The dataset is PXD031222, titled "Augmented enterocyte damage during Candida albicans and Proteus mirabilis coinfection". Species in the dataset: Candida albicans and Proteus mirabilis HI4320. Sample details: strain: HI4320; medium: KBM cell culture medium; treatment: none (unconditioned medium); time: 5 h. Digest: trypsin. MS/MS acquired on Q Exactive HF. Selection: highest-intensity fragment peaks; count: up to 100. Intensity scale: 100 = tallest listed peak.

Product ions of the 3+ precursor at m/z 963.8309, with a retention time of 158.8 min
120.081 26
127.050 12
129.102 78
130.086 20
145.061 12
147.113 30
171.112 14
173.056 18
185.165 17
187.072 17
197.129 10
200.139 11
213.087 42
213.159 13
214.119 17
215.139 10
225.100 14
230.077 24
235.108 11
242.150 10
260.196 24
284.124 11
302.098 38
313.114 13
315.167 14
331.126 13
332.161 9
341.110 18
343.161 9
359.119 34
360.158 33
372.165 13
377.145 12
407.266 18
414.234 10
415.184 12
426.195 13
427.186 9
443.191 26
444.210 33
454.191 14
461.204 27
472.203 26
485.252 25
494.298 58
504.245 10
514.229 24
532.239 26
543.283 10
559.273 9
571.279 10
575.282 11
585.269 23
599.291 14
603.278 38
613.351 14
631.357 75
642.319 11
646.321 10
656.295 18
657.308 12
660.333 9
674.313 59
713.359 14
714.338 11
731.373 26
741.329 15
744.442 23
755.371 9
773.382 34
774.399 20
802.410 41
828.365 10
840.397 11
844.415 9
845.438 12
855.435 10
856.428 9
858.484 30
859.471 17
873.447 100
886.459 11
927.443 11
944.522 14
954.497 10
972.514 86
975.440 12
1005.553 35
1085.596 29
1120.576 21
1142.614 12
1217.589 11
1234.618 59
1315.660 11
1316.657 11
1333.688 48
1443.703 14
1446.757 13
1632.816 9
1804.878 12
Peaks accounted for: 147.113 [y1 +K] | 260.196 [y2 +I] | 407.266 [y3 +F] | 494.298 [y4 +S] | 631.357 [y5 +H] | 744.442 [y6 +L] | 858.484 [y7 +N] | 1005.553 [y8 +F] | 1120.576 [y9 +D] | 1234.618 [y10 +N] | 1333.688 [y11 +V] | 1446.757 [y12 +I] | 1632.816 [y14 +GE] | 1804.878 [y16 +GN[Deamidated]] | 200.139 [b2 +KA] | 660.333 [b6] | 731.373 [b7 +A] | 802.410 [b8 +A] | 873.447 [b9 +A] | 972.514 [b10 +V] | 1085.596 [b11 +L] | 1142.614 [b12 +G] | 1443.703 [b15 +N[Deamidated]GE] | 1315.660 [b25²⁺] | 129.102 [y1-H2O] | 130.086 [y1-NH3] | 613.351 [y5-H2O] | 1217.589 [y10-NH3] | 1316.657 [y11-NH3] | 642.319 [b6-H2O] | 713.359 [b7-H2O] | 714.338 [b7-NH3] | 855.435 [b9-H2O] | 856.428 [b9-NH3] | 954.497 [b10-H2O] | 944.522 [a10] | 145.061 [internal GN[Deamidated]-CO] | 171.112 [internal AV] | 173.056 [internal GN[Deamidated]] | 185.165 [internal VL-CO] | 187.072 [internal GE] | 213.087 [internal PD] | 213.159 [internal VL] | 214.119 [internal VN] | 225.100 [internal HS] | 230.077 [internal ND] | 235.108 [internal SF] | 242.150 [internal AAV] | 284.124 [internal APD] | 302.098 [internal N[Deamidated]GE] | 315.167 [internal TAAA] | 343.161 [internal LGN[Deamidated]G] | 359.119 [internal GN[Deamidated]GE] | 360.158 [internal PDF] | 372.165 [internal HSF] | 377.145 [internal NDF] | 415.184 [internal N[Deamidated]GEI] | 461.204 [internal PDFT] | 485.252 [internal LHSF] | 532.239 [internal PDFTA] | 603.278 [internal PDFTAA] | 120.081 [imm F]
Assignment: KAPDFTAAAVLGN[Deamidated]GEIVNDFNLHSFIK
Est. probability: 95%
Mods: deamidation on N13 | Elemental formula: C132H201N33O40 | Theoretical neutral mass: 2888.4709 Da | Bond coverage: 21 of 26 | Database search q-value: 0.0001 | Protein: Thioredoxin peroxidase (ahpC, B4EU10) | Stretches of unproven order: K1-A2, P3-T6, G14-E15